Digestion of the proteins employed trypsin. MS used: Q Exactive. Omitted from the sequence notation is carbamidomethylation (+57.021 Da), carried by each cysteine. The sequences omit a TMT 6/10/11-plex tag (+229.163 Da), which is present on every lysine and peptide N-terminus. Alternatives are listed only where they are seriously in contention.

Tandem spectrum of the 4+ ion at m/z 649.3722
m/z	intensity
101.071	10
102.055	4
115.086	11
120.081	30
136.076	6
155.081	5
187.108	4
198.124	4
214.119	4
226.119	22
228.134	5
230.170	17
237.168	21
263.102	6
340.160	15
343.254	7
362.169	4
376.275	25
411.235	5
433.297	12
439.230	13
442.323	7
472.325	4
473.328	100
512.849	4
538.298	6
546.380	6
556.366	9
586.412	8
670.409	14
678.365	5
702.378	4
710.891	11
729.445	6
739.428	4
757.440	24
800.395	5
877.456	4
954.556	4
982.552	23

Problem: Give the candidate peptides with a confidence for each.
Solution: LVNNSPQPQNVVFDVQIPK (confident, 99%)

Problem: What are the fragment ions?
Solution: 376.275 [y1], 473.328 [y2], 237.168 [y2++], 586.412 [y3], 343.254 [b1], 442.323 [b2], 556.366 [b3], 670.409 [b4], 757.440 [b5], 982.552 [b7], 739.428 [b5-H2O], 729.445 [a5], 954.556 [a7], 198.124 [int. PQ-CO], 214.119 [int. VN], 226.119 [int. PQ], 228.134 [int. VQ], 263.102 [int. FD], 340.160 [int. PQN], 362.169 [int. VFD], 439.230 [int. PQNV], 538.298 [int. PQNVV], 101.071 [imm. Q], 120.081 [imm. F], 230.170 [cleaved tag]

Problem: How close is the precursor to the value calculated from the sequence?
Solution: Taking 649.3731 as the calculated m/z, the error equals -1.4 ppm.

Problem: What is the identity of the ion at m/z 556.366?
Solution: Identity of m/z 556.366: b3 - the first 3 residues (LVN), charge 1+.